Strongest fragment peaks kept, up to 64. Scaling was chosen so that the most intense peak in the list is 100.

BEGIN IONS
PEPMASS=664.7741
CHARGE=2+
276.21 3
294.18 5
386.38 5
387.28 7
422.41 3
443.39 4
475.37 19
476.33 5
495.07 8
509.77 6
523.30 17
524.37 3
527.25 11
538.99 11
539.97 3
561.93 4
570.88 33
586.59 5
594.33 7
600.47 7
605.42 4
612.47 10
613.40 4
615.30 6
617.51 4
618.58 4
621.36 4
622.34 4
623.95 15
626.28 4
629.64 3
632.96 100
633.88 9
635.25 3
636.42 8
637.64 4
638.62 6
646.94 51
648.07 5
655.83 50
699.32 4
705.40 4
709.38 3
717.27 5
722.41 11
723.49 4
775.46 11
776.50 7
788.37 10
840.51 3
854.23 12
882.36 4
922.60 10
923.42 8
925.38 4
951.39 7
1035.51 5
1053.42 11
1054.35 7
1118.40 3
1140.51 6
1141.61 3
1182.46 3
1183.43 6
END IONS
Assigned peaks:
- y4, 475.37
- y5 +H, 612.47
- y6 +Y, 775.46
- y7 +M[Oxidation], 922.60
- y9 +SM, 1140.51
- y9^2, 570.88
- y10^2 +M, 636.42
- b6, 717.27
- b7 +H, 854.23
- b8 +A, 925.38
- b10 +QE, 1182.46
- y3-17, 387.28
- y5-18, 594.33
- b6-18, 699.32
- y8^2 or b9^2, 527.25
- b9 or y8, 1053.42
- parent-18^2, 655.83
- y4+i, 476.33
- y5+i, 613.40
- y7+i, 923.42
- y9+i, 1141.61
Top hit: GMSMM[Oxidation]YHAQEK, high or GMSM[Oxidation]MYHAQEK, very low
The site of the modification is ambiguous.
Mods: oxidation on M5; Cleavages seen: 8 of 10; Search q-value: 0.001

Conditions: The study covers Bathymodiolus thermophilus and Bathymodiolus azoricus. Recorded for this sample: material: gill tissue. The peptides result from digestion with trypsin. Fragments were measured at unit resolution, so match them within 0.5 m/z.